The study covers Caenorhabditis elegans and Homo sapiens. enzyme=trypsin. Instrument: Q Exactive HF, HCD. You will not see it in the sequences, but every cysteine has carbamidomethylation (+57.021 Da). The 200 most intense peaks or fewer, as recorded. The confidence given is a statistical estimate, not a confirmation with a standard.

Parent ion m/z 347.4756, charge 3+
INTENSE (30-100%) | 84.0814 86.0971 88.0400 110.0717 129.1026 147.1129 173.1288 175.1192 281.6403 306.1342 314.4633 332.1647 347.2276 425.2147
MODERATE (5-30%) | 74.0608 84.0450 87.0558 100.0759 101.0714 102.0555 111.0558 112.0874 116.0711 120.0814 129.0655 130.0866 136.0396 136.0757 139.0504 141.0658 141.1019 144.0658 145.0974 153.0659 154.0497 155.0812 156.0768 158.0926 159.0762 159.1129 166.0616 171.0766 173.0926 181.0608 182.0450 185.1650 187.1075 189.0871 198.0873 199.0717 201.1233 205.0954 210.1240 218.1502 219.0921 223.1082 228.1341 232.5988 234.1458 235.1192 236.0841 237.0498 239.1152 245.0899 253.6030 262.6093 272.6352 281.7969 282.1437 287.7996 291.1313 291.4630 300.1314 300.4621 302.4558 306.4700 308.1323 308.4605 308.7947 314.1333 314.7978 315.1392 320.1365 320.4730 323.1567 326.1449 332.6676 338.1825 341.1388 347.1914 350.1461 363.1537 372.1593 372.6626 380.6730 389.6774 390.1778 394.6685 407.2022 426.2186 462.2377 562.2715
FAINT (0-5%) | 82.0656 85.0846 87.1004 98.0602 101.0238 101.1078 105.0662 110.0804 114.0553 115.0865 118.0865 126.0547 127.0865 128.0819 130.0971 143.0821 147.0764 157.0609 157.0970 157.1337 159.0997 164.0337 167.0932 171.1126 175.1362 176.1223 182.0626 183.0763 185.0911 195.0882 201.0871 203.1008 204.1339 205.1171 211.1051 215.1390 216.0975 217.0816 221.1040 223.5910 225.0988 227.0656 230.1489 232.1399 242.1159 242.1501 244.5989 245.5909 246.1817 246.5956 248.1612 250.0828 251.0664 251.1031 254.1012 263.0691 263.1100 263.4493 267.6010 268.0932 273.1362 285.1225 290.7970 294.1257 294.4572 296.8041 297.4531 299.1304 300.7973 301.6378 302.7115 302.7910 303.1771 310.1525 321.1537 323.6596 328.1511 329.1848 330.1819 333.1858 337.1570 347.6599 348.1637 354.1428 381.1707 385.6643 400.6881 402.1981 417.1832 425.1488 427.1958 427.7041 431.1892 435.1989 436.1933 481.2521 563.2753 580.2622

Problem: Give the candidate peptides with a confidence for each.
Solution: DM(+15.99)DTHSYR [firm, 99%]

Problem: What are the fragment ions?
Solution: 74.06 -> immonium T, 88.04 -> a(1), 110.07 -> immonium H, 112.09 -> immonium R-NH3, 136.08 -> immonium Y, 158.09 -> y(1)-NH3, 175.12 -> y(1), 176.12 -> y(1) iso1, 199.07 -> b(2)-CH4SO, 263.07 -> b(2), 272.64 -> y(4)-H2O++, 273.14 -> y(4)-H2O++ iso1, 281.64 -> y(4)++, 282.14 -> y(4)++ iso1, 321.15 -> y(2)-NH3, 323.16 -> y(5)-H2O++, 323.66 -> y(5)-H2O++ iso1, 326.14 -> prec-CH4SO+++, 332.16 -> y(5)++, 332.67 -> y(5)++ iso1, 338.18 -> y(2), 354.14 -> int. DTH, 380.67 -> y(6)-H2O++, 381.17 -> y(6)-H2O++ iso1, 389.68 -> y(6)++, 390.18 -> y(6)++ iso1, 407.20 -> y(3)-H2O, 425.21 -> y(3), 426.22 -> y(3) iso1, 562.27 -> y(4), 563.28 -> y(4) iso1